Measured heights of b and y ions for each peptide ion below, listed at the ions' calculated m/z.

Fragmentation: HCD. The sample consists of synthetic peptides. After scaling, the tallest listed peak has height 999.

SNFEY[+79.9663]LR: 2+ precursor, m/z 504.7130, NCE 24
175.119 (Intensität 50) [y1]
202.082 (Intensität 679) [b2]
288.203 (Intensität 110) [y2]
349.151 (Intensität 90) [b3]
404.175 (Intensität 400) [y5(2+)]
478.193 (Intensität 80) [b4]
531.233 (Intensität 639) [y3]
660.275 (Intensität 549) [y4]
807.344 (Intensität 999) [y5]
921.387 (Intensität 10) [y6]

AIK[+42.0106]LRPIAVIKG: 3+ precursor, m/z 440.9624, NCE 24
185.128 (Intensität 120) [b2]
204.134 (Intensität 120) [y2]
312.713 (Intensität 80) [b5(2+)]
317.218 (Intensität 40) [y3]
349.234 (Intensität 40) [y7(2+)]
355.234 (Intensität 80) [b3]
361.240 (Intensität 20) [b6(2+)]
416.287 (Intensität 10) [y4]
417.782 (Intensität 20) [b7(2+)]
427.285 (Intensität 60) [y8(2+)]
453.300 (Intensität 30) [b8(2+)]
483.827 (Intensität 360) [y9(2+)]
487.324 (Intensität 30) [y5]
502.834 (Intensität 30) [b9(2+)]
568.879 (Intensität 999) [y10(2+)]
624.419 (Intensität 30) [b5]
625.421 (Intensität 100) [y11(2+)]
697.461 (Intensität 60) [y7]
721.472 (Intensität 40) [b6]
905.593 (Intensität 30) [b8]
1004.661 (Intensität 40) [b9]

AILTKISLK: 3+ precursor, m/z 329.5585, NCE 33
147.113 (Intensität 869) [y1]
185.128 (Intensität 300) [b2]
260.197 (Intensität 779) [y2]
294.708 (Intensität 50) [y5(2+)]
345.231 (Intensität 140) [y6(2+)]
347.229 (Intensität 999) [y3]
401.773 (Intensität 70) [y7(2+)]
460.313 (Intensität 859) [y4]
588.408 (Intensität 519) [y5]
689.456 (Intensität 739) [y6]
802.540 (Intensität 70) [y7]

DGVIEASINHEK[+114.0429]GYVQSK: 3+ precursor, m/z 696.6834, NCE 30
147.113 (Intensität 30) [y1]
173.056 (Intensität 110) [b2]
234.145 (Intensität 160) [y2]
272.124 (Intensität 679) [b3]
362.203 (Intensität 120) [y3]
385.208 (Intensität 70) [b4]
461.272 (Intensität 80) [y4]
514.251 (Intensität 20) [b5]
595.302 (Intensität 80) [y9(2+)]
624.335 (Intensität 40) [y5]
652.323 (Intensität 180) [y10(2+)]
681.357 (Intensität 110) [y6]
708.865 (Intensität 90) [y11(2+)]
752.381 (Intensität 330) [y12(2+)]
787.900 (Intensität 779) [y13(2+)]
852.421 (Intensität 999) [y14(2+)]
908.963 (Intensität 889) [y15(2+)]
923.495 (Intensität 70) [y7]
958.497 (Intensität 20) [y16(2+)]
1052.537 (Intensität 60) [y8]
1189.596 (Intensität 40) [y9]
1303.639 (Intensität 50) [y10]

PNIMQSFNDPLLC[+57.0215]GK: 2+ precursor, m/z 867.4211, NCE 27
147.113 (Intensität 40) [y1]
204.134 (Intensität 170) [y2]
212.103 (Intensität 779) [b2]
325.187 (Intensität 799) [b3]
364.165 (Intensität 519) [y3]
456.228 (Intensität 250) [b4]
477.249 (Intensität 250) [y4]
584.286 (Intensität 280) [b5]
590.333 (Intensität 20) [y5]
671.318 (Intensität 130) [b6]
687.386 (Intensität 999) [y6]
802.413 (Intensität 170) [y7]
818.387 (Intensität 60) [b7]
916.456 (Intensität 280) [y8]
932.429 (Intensität 30) [b8]
1047.456 (Intensität 370) [b9]
1063.524 (Intensität 260) [y9]
1150.556 (Intensität 689) [y10]
1257.593 (Intensität 80) [b11]
1278.615 (Intensität 410) [y11]
1370.677 (Intensität 90) [b12]
1409.655 (Intensität 569) [y12]
1522.739 (Intensität 190) [y13]
1530.708 (Intensität 70) [b13]

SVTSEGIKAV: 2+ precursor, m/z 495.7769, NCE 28
118.086 (Intensität 91) [y1]
187.108 (Intensität 781) [b2]
189.123 (Intensität 127) [y2]
288.155 (Intensität 182) [b3]
317.218 (Intensität 363) [y3]
402.727 (Intensität 145) [y8(2+)]
430.302 (Intensität 36) [y4]
487.324 (Intensität 254) [y5]
561.251 (Intensität 18) [b6]
616.366 (Intensität 236) [y6]
674.336 (Intensität 18) [b7]
703.398 (Intensität 363) [y7]
804.446 (Intensität 999) [y8]
873.468 (Intensität 73) [b9]

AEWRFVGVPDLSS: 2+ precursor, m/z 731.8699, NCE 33
106.050 (Intensität 50) [y1]
193.082 (Intensität 260) [y2]
201.087 (Intensität 30) [b2]
306.166 (Intensität 50) [y3]
423.716 (Intensität 20) [b7(2+)]
473.251 (Intensität 20) [b8(2+)]
518.246 (Intensität 509) [y5]
543.267 (Intensität 70) [b4]
617.314 (Intensität 10) [y6]
690.336 (Intensität 40) [b5]
789.404 (Intensität 110) [b6]
846.426 (Intensität 260) [b7]
945.494 (Intensität 999) [b8]
1157.574 (Intensität 509) [b10]
1262.653 (Intensität 10) [y11]
1270.658 (Intensität 70) [b11]

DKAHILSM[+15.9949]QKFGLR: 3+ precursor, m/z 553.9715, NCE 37
175.119 (Intensität 819) [y1]
244.129 (Intensität 180) [b2]
288.203 (Intensität 90) [y2]
310.698 (Intensität 40) [y5(2+)]
315.166 (Intensität 130) [b3]
339.700 (Intensität 30) [b6(2+)]
345.224 (Intensität 360) [y3]
383.216 (Intensität 30) [b7(2+)]
448.245 (Intensität 70) [y7(2+)]
452.225 (Intensität 240) [b4]
456.734 (Intensität 40) [b8(2+)]
491.761 (Intensität 140) [y8(2+)]
492.293 (Intensität 999) [y4]
548.303 (Intensität 190) [y9(2+)]
565.309 (Intensität 200) [b5]
604.845 (Intensität 110) [y10(2+)]
620.388 (Intensität 350) [y5]
673.374 (Intensität 100) [y11(2+)]
678.393 (Intensität 90) [b6]
708.893 (Intensität 50) [y12(2+)]
743.398 (Intensität 20) [b13(2+)]
895.482 (Intensität 30) [y7]
912.461 (Intensität 40) [b8]
982.514 (Intensität 80) [y8]
1095.598 (Intensität 70) [y9]
1208.682 (Intensität 20) [y10]